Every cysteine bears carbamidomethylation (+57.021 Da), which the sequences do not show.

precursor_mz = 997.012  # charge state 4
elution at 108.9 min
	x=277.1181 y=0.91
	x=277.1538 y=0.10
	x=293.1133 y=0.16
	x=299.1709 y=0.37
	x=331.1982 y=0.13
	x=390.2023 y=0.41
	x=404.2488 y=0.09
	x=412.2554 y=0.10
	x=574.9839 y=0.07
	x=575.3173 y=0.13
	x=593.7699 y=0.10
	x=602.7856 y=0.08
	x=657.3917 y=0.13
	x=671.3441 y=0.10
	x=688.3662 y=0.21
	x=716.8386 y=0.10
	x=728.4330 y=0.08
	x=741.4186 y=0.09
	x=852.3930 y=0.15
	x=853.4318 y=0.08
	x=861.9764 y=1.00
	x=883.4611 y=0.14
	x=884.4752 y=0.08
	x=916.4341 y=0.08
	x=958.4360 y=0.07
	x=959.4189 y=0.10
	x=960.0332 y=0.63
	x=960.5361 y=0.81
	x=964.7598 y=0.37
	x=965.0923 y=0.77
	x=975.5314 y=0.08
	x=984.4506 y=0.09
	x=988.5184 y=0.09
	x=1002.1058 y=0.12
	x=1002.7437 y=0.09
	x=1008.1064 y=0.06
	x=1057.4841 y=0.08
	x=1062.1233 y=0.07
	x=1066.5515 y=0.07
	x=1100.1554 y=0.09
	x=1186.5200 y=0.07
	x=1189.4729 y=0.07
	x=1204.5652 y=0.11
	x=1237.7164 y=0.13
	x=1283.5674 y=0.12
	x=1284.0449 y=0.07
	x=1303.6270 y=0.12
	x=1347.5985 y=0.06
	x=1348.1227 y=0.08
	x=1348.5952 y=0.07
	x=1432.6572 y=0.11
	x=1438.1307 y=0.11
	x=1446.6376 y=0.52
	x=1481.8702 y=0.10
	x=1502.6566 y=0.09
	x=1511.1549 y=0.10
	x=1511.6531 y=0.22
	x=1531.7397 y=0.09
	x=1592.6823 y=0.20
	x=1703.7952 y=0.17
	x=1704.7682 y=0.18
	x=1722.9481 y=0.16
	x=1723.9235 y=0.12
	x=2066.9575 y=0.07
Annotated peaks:
y3 +PSK	331.20
y6 +PTK	657.39
y7 +A	728.43
y12	1237.72
y14^2+ +PF	741.42
y17 +PGS	1722.95
y17^2+	861.98
y17^3+	574.98
y19^2+ +PV	960.03
b10	1204.57
b10^2+	602.79
b11 +V	1303.63
b12 +E	1432.66
b12^2+	716.84
b13 +V	1531.74
b17^2+	984.45
b18 +V	2066.96
b10-H2O^2+	593.77
y17^3+ 13C	575.32
y19^2+ 13C	960.54
Candidate: FVPREEGPYEVEVTYDGVPVPGSPFPLEAVAPTKPSK 90%
Chemical formula: C185H278N42O56; Backbone bonds with an ion: 12 of 36
Probably mixed in: FEIINAIYEPTEEECEWKPDEEEEISEELKEK [z=4] - b2 277.12, b3 390.20, y3 404.25, b6 688.37, y8 975.53

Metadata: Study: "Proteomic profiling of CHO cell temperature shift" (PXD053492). Sample from Cricetulus griseus. Experimental condition: strain: CHO-K1 (monoclonal antibody producing); material: cells; medium: SFM-II; treatment: 37 °C (no shift). The peptides come from proteins digested with trypsin. Peptides were fragmented with HCD and the spectra were recorded on Orbitrap Eclipse.